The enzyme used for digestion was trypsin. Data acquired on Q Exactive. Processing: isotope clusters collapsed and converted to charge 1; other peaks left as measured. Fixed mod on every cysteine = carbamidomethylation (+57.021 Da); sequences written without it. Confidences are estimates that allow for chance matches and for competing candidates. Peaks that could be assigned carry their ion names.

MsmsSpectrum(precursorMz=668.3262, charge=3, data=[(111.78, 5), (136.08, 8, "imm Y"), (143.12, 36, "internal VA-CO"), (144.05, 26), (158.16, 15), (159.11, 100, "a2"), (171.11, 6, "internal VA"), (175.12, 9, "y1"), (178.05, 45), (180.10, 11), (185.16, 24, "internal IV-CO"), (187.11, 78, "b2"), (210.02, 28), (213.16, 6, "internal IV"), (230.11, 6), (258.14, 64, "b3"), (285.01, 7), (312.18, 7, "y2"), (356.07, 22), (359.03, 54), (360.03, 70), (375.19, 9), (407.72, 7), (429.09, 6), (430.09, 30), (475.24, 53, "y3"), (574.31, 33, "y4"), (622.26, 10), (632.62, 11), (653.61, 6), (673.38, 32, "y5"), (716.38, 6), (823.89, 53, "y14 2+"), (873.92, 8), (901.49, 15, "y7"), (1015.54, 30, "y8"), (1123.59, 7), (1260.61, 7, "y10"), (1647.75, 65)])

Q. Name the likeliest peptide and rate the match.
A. SVAVGAEENMNDIVVYHR, very high, 99%

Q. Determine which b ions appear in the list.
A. b2 and b3.